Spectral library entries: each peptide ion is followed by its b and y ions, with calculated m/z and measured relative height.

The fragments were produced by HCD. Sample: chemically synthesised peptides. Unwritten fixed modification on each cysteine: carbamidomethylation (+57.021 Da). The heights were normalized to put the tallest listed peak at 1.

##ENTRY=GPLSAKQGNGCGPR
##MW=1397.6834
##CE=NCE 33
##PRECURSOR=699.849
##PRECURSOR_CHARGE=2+
MZ	Height	annotation
155.0815	0.482	b2
268.1656	0.244	b3
355.1976	0.092	b4
426.2347	0.157	b5
487.2353	0.252	y9^2+
522.7538	0.100	y10^2+
546.2453	0.107	y5
566.2698	0.458	y11^2+
671.3383	0.109	y13^2+
682.3882	0.117	b7
717.3097	0.853	y7
845.3683	1.000	y8
973.4632	0.824	y9
1044.5004	0.383	y10
1131.5323	0.513	y11
//

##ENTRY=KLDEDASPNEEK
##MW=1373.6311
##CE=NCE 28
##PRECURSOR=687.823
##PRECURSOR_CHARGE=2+
MZ	Height	annotation
147.1128	0.584	y1
242.1863	0.362	b2
276.1554	0.593	y2
357.2133	0.278	b3
601.2828	0.298	b5
616.2937	0.522	y5
672.3199	0.095	b6
703.3257	0.358	y6
759.3519	0.314	b7
774.3629	0.393	y7
856.4047	0.067	b8
889.3898	0.338	y8
970.4476	0.232	b9
1018.4324	0.430	y9
1099.4902	0.369	b10
1133.4594	1.000	y10
1228.5328	0.241	b11
1246.5433	0.764	y11
//

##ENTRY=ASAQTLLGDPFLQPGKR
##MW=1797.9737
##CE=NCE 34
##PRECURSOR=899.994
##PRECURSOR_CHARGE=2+
MZ	Height	annotation
159.0764	0.041	b2
175.1190	0.060	y1
230.1135	0.037	b3
303.2139	0.007	y2
358.1721	0.037	b4
360.2354	0.008	y3
457.2881	0.242	y4
459.2198	0.048	b5
471.7796	0.021	y8^2+
557.8038	0.003	y10^2+
572.3038	0.040	b6
585.3467	0.064	y5
614.3458	0.016	y11^2+
670.8879	0.003	y12^2+
685.3879	0.013	b7
698.4308	0.033	y6
721.4117	0.004	y13^2+
820.9596	0.003	y15^2+
845.4992	0.019	y7
857.4363	0.005	b9
942.5519	1.000	y8
1057.5789	0.057	y9
1114.6003	0.292	y10
1227.6844	0.216	y11
1340.7686	0.086	y12
1441.8162	0.069	y13
//

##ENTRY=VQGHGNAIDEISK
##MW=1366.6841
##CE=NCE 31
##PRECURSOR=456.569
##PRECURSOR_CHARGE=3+
MZ	Height	annotation
147.1128	0.313	y1
228.1343	0.145	b2
234.1448	0.754	y2
297.1432	0.091	b6^2+
332.6617	0.126	b7^2+
347.2289	0.298	y3
446.7172	0.035	b9^2+
476.2715	0.247	y4
542.2751	0.387	y10^2+
570.7858	0.457	y11^2+
591.2985	1.000	y5
593.2791	0.179	b6
634.8151	0.302	y12^2+
664.3162	0.575	b7
704.3825	0.228	y6
775.4196	0.112	y7
889.4625	0.048	y8
946.4840	0.256	y9
//

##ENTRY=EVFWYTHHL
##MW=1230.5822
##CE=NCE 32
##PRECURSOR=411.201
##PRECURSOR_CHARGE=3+
MZ	Height	annotation
132.1019	0.253	y1
136.0781	0.329	imm. Y
203.6135	0.026	y3^2+
229.1183	0.049	b2
254.1373	0.031	y4^2+
269.1608	1.000	y2
335.6690	0.038	y5^2+
406.2197	0.348	y3
428.7086	0.057	y6^2+
502.2429	0.042	y7^2+
507.2674	0.302	y4
670.3307	0.622	y5
725.3293	0.094	b5
856.4100	0.100	y6
//

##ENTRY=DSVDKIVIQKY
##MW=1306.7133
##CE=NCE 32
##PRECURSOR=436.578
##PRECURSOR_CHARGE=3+
MZ	Height	annotation
182.0812	0.596	y1
203.0663	0.296	b2
276.1630	0.042	y4^2+
302.1347	0.047	b3
310.1761	1.000	y2
417.1616	0.152	b4
438.2347	0.248	y3
446.2867	0.091	y7^2+
503.8002	0.127	y8^2+
545.2566	0.137	b5
551.3188	0.445	y4
553.3344	0.093	y9^2+
650.3872	0.353	y5
658.3406	0.417	b6
757.4091	0.137	b7
763.4713	0.191	y6
1006.5931	0.044	y8
//